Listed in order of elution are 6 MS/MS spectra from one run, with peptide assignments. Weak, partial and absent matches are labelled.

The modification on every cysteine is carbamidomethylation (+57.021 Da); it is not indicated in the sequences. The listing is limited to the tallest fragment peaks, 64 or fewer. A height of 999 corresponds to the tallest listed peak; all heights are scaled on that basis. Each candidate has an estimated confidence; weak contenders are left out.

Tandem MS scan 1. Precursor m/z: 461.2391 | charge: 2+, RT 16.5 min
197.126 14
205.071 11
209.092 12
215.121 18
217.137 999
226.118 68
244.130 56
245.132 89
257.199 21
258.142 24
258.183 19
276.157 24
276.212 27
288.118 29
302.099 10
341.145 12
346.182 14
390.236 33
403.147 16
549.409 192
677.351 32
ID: MLTADDKK, probability 0.85
Modifications: none | Monoisotopic mass: 920.4637 Da | Precursor mass error: -0.1 ppm | Bonds covered: 3 of 7
Fragment annotation: 217.14 a2 | 244.13 y4-H2O^2 | 245.13 b2 | 257.20 y2-H2O | 258.18 y2-NH3 | 288.12 int. TAD | 302.10 int. ADD | 346.18 b3 | 390.24 y3 | 403.15 int. TADD | 677.35 y6

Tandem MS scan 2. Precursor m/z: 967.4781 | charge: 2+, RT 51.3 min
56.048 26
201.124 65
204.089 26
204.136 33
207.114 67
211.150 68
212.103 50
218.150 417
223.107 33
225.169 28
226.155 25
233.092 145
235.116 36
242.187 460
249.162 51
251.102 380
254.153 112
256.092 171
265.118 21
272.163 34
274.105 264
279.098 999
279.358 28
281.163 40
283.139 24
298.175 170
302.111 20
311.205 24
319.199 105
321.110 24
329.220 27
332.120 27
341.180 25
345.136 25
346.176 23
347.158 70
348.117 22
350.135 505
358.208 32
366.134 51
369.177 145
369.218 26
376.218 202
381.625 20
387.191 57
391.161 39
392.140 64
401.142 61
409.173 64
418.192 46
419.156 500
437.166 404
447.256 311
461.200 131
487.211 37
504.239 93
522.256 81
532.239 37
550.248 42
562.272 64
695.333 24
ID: YDASLKPLSFSYDAGTAK, probability 0.90
Modifications: none | Monoisotopic mass: 1932.9469 Da | Precursor mass error: -2.7 ppm | Bonds covered: 8 of 17
Fragment annotation: 201.12 y2-NH3 | 218.15 y2 | 226.16 int. KP | 242.19 int. LK | 251.10 a2 | 256.09 int. DAS-H2O | 272.16 int. ASL | 274.11 int. DAS | 279.10 b2 | 298.18 int. PLS | 311.21 int. SLK-H2O | 319.20 y3 | 329.22 int. SLK | 332.12 b3-H2O | 350.14 b3 | 358.21 y4-H2O | 376.22 y4 | 409.17 a4 | 419.16 b4-H2O | 437.17 b4 | 447.26 y5 | 522.26 a5 | 532.24 b5-H2O | 550.25 b5

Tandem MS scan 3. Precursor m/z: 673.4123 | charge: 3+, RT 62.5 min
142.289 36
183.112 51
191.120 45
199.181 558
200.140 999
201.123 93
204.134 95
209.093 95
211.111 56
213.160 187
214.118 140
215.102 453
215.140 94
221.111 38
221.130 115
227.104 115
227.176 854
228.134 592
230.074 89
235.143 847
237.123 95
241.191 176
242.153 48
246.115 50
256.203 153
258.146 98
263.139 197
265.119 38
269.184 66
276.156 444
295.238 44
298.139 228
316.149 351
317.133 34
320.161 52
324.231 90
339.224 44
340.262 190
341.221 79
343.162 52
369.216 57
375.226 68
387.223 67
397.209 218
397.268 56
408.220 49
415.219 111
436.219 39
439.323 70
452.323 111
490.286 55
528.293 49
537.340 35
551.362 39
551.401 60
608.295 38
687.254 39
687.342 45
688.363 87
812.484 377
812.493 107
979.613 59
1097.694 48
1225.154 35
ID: VDTVIKPLLVQPGGILVEK, probability 0.85
Modifications: none | Monoisotopic mass: 2017.2187 Da | Precursor mass error: -1.8 ppm | Bonds covered: 8 of 18
Fragment annotation: 215.10 b2 | 228.13 int. GGI | 258.15 y2-H2O | 276.16 y2 | 298.14 b3-H2O | 316.15 b3 | 375.23 y3 | 387.22 a4 | 397.21 b4-H2O | 415.22 b4 | 452.32 int. IKPL | 528.29 b5 | 537.34 int. PGGILV | 812.48 y8 | 979.61 b9

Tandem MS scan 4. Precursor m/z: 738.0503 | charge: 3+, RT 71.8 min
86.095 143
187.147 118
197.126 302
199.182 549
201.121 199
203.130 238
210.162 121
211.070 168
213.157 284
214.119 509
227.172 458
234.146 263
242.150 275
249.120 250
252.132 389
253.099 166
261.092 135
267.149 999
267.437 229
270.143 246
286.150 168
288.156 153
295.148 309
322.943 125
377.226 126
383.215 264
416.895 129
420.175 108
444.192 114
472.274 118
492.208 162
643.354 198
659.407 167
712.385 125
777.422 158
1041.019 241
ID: unassigned

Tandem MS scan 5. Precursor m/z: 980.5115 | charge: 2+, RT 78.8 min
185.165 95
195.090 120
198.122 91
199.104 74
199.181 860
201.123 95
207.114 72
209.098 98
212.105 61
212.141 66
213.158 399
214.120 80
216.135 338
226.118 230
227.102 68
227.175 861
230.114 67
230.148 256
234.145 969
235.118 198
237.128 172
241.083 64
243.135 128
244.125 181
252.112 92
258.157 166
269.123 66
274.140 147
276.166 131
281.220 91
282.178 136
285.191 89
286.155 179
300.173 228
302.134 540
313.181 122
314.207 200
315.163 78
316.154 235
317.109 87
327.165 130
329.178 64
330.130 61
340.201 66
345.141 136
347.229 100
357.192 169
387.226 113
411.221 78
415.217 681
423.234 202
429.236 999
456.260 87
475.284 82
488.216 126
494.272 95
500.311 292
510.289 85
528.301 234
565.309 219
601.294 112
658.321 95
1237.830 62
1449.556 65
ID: LISDVWGIEGPIDAAFTR, probability 0.90
Modifications: none | Monoisotopic mass: 1959.0102 Da | Precursor mass error: -0.9 ppm | Bonds covered: 8 of 17
Fragment annotation: 199.18 a2 | 227.18 b2 | 258.16 y2-H2O | 276.17 y2 | 302.13 int. SDV | 314.21 b3 | 357.19 int. WGI | 411.22 b4-H2O | 415.22 int. ISDV | 423.23 y3 | 429.24 b4 | 456.26 int. VWGI | 488.22 int. SDVW | 494.27 y4 | 500.31 a5 | 510.29 b5-H2O | 528.30 b5 | 565.31 y5

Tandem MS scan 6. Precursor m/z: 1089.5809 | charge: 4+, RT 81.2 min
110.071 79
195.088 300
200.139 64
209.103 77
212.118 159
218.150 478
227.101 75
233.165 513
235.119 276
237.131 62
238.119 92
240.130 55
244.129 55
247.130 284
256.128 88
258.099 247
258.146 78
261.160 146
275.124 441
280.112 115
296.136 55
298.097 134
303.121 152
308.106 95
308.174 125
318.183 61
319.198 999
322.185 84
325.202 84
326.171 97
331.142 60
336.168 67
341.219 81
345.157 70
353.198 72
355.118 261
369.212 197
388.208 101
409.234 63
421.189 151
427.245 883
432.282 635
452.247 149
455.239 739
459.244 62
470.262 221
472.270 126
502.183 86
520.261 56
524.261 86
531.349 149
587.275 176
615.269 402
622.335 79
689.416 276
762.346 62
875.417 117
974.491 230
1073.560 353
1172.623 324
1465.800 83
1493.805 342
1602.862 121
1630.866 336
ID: FLGHCFLVVVAIHHPSALTPEVHASLDKFLCAVGTVLTAK, probability 0.90
Modifications: only the fixed ones | Monoisotopic mass: 4354.3123 Da | Precursor mass error: -4.1 ppm | Bonds covered: 17 of 39
Fragment annotation: 110.07 imm. H | 195.09 int. GH | 200.14 y2-H2O | 209.10 int. HA | 218.15 y2 | 227.10 int. PE | 233.17 a2 | 235.12 int. HP | 238.12 int. PSA-H2O | 244.13 int. DK | 247.13 int. HH-CO | 256.13 int. PSA | 258.15 int. VGT | 261.16 b2 | 275.12 int. HH | 280.11 int. CF-CO | 296.14 int. HAS | 298.10 int. HC | 308.11 int. CF | 308.17 int. LGH | 318.18 b3 | 319.20 y3 | 322.19 int. AIH | 326.17 int. PEV | 331.14 int. CAV | 345.16 int. LCA | 355.12 int. GHC | 369.21 int. PSAL | 388.21 int. IHH | 421.19 int. CFL | 427.25 a4 | 432.28 y4 | 455.24 b4 | 459.24 int. AIHH | 470.26 int. PSALT | 502.18 int. GHCF | 520.26 int. CFLV | 531.35 y5 | 587.28 a5 | 615.27 b5 | 622.34 b11^2 | 689.42 y7 | 762.35 b6 | 875.42 b7 | 974.49 b8 | 1073.56 b9 | 1172.62 b10 | 1493.81 b13 | 1602.86 a14 | 1630.87 b14

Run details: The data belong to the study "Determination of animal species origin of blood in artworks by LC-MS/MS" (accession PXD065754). Protein digestion was performed with trypsin. MS/MS acquired on timsTOF HT.